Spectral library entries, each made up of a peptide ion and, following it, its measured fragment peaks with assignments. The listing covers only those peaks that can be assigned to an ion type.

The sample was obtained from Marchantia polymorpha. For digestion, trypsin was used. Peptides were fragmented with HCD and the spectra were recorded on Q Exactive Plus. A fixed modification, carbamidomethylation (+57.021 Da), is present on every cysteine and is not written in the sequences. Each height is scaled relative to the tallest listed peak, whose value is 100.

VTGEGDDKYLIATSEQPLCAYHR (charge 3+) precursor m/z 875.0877
(101.071, 8) (immonium Q)
(136.075, 3) (immonium Y)
(173.128, 20) (a2)
(175.119, 13) (y1)
(201.123, 15) (b2)
(217.082, 6) (int SE)
(227.175, 4) (int LI)
(240.098, 3) (int EQ-H2O)
(240.134, 5) (b3-H2O)
(258.108, 3) (int EQ)
(312.178, 8) (y2)
(345.140, 7) (y5-NH3++)
(387.186, 3) (b4)
(458.726, 35) (y7++)
(475.239, 6) (y3)
(514.244, 15) (y8-NH3++)
(546.279, 9) (y4)
(596.291, 3) (b11++)
(630.790, 4) (y10++)
(631.813, 3) (b12++)
(673.326, 3) (b13-H2O++)
(681.316, 4) (y11++)
(682.338, 4) (b13++)
(706.308, 17) (y5)
(716.839, 6) (y12++)
(781.371, 3) (b15-H2O++)
(808.375, 3) (y21+++)
(819.390, 10) (y6)
(916.443, 100) (y7)
(965.419, 5) (b9)
(1027.467, 4) (y8-NH3)
(1044.502, 19) (y8)
(1078.501, 16) (b10)
(1119.044, 4) (y19++)
(1173.544, 11) (y9)
(1191.583, 13) (b11)
(1212.076, 8) (y21++)
(1260.583, 11) (y10)
(1262.614, 13) (b12)
(1361.626, 9) (y11)
(1363.659, 4) (b13)
(1432.664, 8) (y12)
Probability correct: 99%

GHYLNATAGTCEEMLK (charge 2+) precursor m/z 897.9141
(110.072, 7) (immonium H)
(129.102, 12) (y1-H2O)
(147.112, 10) (y1)
(167.092, 15) (a2)
(195.087, 100) (b2)
(260.197, 9) (y2)
(340.138, 8) (b3-H2O)
(358.150, 79) (b3)
(471.234, 17) (b4)
(520.277, 7) (y4)
(585.271, 12) (b5)
(639.290, 5) (b6-NH3)
(656.312, 18) (b6)
(694.279, 5) (b13-NH3++)
(757.362, 7) (b7)
(828.399, 9) (b8)
(869.391, 8) (y15++)
(888.903, 17) (p-H2O++)
(967.413, 27) (y8)
(1038.459, 21) (y9)
(1139.504, 23) (y10)
(1192.523, 6) (y11-H2O)
(1210.533, 21) (y11)
(1324.590, 32) (y12)
(1600.731, 24) (y14)
Probability correct: 99%

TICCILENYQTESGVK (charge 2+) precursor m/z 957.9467
(101.071, 8) (immonium Q)
(129.102, 20) (y1-H2O)
(133.043, 49) (immonium C(cam))
(147.112, 18) (y1)
(187.144, 66) (a2)
(215.138, 29) (b2)
(246.127, 8) (int IC-CO)
(274.121, 11) (int IC)
(293.074, 10) (int CC-CO)
(303.202, 13) (y3)
(321.068, 51) (int CC)
(375.168, 30) (b3)
(390.234, 29) (y4)
(434.152, 50) (int ICC)
(517.189, 10) (b4-H2O)
(535.200, 20) (b4)
(547.238, 12) (int ICCI)
(620.325, 33) (y6)
(630.272, 15) (b5-H2O)
(648.285, 14) (b5)
(748.381, 22) (y7)
(841.875, 6) (y14-H2O++)
(850.878, 9) (y14++)
(911.445, 28) (y8)
(1025.488, 57) (y9)
(1136.525, 8) (y10-H2O)
(1137.504, 11) (y10-NH3)
(1154.529, 77) (y10)
(1250.588, 8) (y11-NH3)
(1267.614, 100) (y11)
(1380.694, 31) (y12)
(1540.729, 27) (y13)
(1700.763, 16) (y14)
Probability correct: 99%

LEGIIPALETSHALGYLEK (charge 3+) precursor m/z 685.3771
(102.055, 7) (immonium E)
(129.102, 6) (y1-H2O)
(130.086, 5) (y1-NH3)
(136.076, 5) (immonium Y)
(141.102, 5) (int PA-CO)
(143.118, 11) (int GI-CO)
(147.112, 10) (y1)
(169.097, 14) (int PA)
(171.112, 8) (int GI)
(185.128, 3) (int AL)
(187.071, 3) (int EG)
(199.180, 3) (int II-CO)
(215.139, 70) (a2)
(227.175, 3) (int II)
(243.133, 40) (b2)
(258.145, 7) (y2-H2O)
(272.161, 3) (a3)
(276.155, 8) (y2)
(282.145, 3) (b3-H2O)
(282.181, 11) (int IPA)
(284.197, 5) (int GII)
(300.155, 41) (b3)
(385.243, 20) (a4)
(389.238, 5) (y3)
(411.224, 7) (int PALE)
(413.238, 16) (b4)
(609.321, 8) (y5)
(680.860, 9) (y12++)
(716.379, 6) (y13++)
(722.408, 5) (y6)
(755.896, 7) (y14-H2O++)
(764.902, 100) (y14++)
(793.444, 7) (y7)
(821.444, 21) (y15++)
(906.501, 5) (y17++)
(930.505, 6) (y8)
(1017.537, 7) (y9)
(1118.580, 11) (y10)
(1247.623, 10) (y11)
(1360.709, 3) (y12)
(1431.736, 4) (y13)
(1528.796, 15) (y14)
Probability correct: 99%